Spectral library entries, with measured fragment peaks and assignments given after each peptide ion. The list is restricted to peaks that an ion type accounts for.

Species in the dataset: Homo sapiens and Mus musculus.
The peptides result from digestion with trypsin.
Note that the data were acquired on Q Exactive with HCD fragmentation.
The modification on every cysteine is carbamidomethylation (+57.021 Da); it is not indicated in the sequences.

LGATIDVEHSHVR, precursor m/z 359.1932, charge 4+
101.071 342 internal GA-CO
102.055 84 imm. E
110.071 595 imm. H
129.066 161 internal GA
143.118 130 a2
145.097 119 internal AT-CO
171.113 425 b2
173.092 137 internal AT
175.119 600 y1
187.108 727 internal DV-CO
187.144 633 internal TI-CO
197.128 194 internal TI-H2O
201.123 209 internal ID-CO
212.103 245 internal GAT-H2O
215.103 195 internal DV
215.138 130 internal TI
225.099 144 internal HS
229.117 152 internal ID
230.114 230 internal GAT
242.150 272 b3
249.098 174 internal EH-H2O
267.109 169 internal EH
274.187 239 y2
309.168 303 y5-H2O++
315.203 112 a4
318.172 767 y5++
325.187 358 b4-H2O
330.165 117 internal TID
343.199 253 b4
373.689 618 y6-H2O++
382.694 367 y6++
411.247 360 y3
432.228 393 y7++
480.270 65 y4-H2O
480.736 172 y8-H2O++
489.742 888 y8++
498.279 999 y4
546.284 205 y9++
596.809 79 y10++
635.338 623 y5
746.370 67 y6-H2O
764.380 387 y6
978.473 164 y8
Estimated probability: 0.99

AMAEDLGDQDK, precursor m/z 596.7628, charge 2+
101.071 50 imm. Q
102.055 65 imm. E
104.053 75 imm. M
129.102 316 y1-H2O
130.086 122 y1-NH3
147.113 225 y1
173.092 126 internal AE-CO
175.090 999 a2
201.087 182 internal AE
201.123 98 internal DL-CO
203.085 711 b2
229.119 77 internal DL
244.094 73 internal DQ
262.140 103 y2
274.122 171 b3
316.115 196 internal AED
372.189 80 y3-H2O
373.172 140 y3-NH3
390.199 137 y3
416.145 49 internal GDQD
505.222 77 y4
562.245 403 y5
675.332 327 y6
790.360 350 y7
901.394 74 y8-H2O
919.402 239 y8
990.438 599 y9
Estimated probability: 0.99

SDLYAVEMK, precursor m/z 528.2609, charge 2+
102.055 189 imm. E
104.053 277 imm. M
129.102 798 y1-H2O
130.086 394 y1-NH3
136.076 655 imm. Y
143.118 138 internal AV-CO
147.113 755 y1
171.113 224 internal AV
175.072 451 a2
201.123 576 internal DL-CO
203.066 698 b2
229.119 345 internal DL
249.160 330 internal LY-CO
277.155 170 internal LY
278.154 746 y2
288.156 106 a3
298.139 194 b3-H2O
300.155 321 internal AVE
316.151 487 b3
334.177 117 internal YAV
348.193 118 internal LYA
389.186 437 y3-H2O
407.195 303 y3
463.218 223 internal DLYA
506.264 339 y4
577.302 999 y5
740.365 821 y6
853.452 284 y7
Estimated probability: 0.90

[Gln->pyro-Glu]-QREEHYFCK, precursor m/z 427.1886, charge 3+
101.071 51 imm. Q
102.055 73 imm. E
110.071 521 imm. H
120.081 331 imm. F
129.102 821 y1-H2O
130.086 425 y1-NH3
133.043 152 imm. C(cam)
136.076 999 imm. Y
147.113 518 y1
268.140 94 b2
283.145 102 internal YF-CO
289.131 64 y2-H2O
290.115 102 y2-NH3
307.143 469 y2
309.144 223 y4++
311.138 64 internal YF
332.146 564 b5++
369.189 85 a3
377.669 66 y5++
397.184 133 b3
413.677 351 b6++
454.212 263 y3
487.210 98 b7++
498.230 201 a4
526.225 326 b4
617.274 186 y4
635.289 84 a5
663.285 605 b5
826.351 106 b6
Estimated probability: 0.99

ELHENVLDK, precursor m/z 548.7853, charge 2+
102.055 184 a1
110.071 601 imm. H
129.102 709 y1-H2O
130.086 386 y1-NH3
147.113 701 y1
215.139 443 a2
244.092 89 internal EN
244.129 93 y2-H2O
251.150 63 internal LH
262.140 625 y2
267.109 120 internal HE
343.162 78 internal ENV
362.183 221 b3-H2O
375.225 183 y3
380.194 205 b3
427.722 999 y7++
480.220 122 internal HENV
484.267 136 y8++
491.226 107 b4-H2O
539.781 413 precursor-H2O++
588.337 130 y5
605.269 195 b5-H2O
623.279 139 b5
704.336 206 b6-H2O
717.378 268 y6
722.347 150 b6
854.437 172 y7
Estimated probability: 0.99